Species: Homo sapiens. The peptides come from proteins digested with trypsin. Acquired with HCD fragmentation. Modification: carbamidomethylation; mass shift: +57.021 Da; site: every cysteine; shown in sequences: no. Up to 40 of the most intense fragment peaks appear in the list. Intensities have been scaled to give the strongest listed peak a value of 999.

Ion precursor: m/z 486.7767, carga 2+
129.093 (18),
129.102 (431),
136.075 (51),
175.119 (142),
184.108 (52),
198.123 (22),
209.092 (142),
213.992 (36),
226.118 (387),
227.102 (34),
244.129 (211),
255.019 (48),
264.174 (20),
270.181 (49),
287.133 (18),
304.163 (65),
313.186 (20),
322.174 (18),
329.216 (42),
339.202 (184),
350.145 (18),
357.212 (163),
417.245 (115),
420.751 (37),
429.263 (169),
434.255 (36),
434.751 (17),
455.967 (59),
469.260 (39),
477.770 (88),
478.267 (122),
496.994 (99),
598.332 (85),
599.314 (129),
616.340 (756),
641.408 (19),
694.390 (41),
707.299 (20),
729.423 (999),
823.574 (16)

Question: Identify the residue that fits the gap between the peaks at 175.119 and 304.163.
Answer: The residue mass of glutamate (E) is 129.043, which matches the gap of 129.044.

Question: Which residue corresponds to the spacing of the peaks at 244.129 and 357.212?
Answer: Spacing 113.083 -> leucine or isoleucine (L/I), residue mass 113.084.

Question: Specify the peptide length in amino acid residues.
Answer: The peptide has 8 residues.

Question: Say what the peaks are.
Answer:
y1 175.119
y2 304.163
y3 417.245
y5 616.340
y6 729.423
y7^2 429.263
b2 244.129
b3 357.212
y2-NH3 287.133
y5-H2O 598.332
y5-NH3 599.314
y7-NH3^2 420.751
b2-H2O 226.118
b2-NH3 227.102
b3-H2O 339.202
a3 329.216
prec-H2O^2 477.770
prec-NH3^2 478.267
LQA internal 313.186

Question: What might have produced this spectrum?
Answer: DKLQAIER, high, 99%

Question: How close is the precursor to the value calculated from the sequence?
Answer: By calculation the m/z is 486.7773, which means an error of -1.2 ppm.

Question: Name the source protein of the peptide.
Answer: Tigger transposable element-derived protein 5 (TIGD5, Q53EQ6), residues 60 to 67.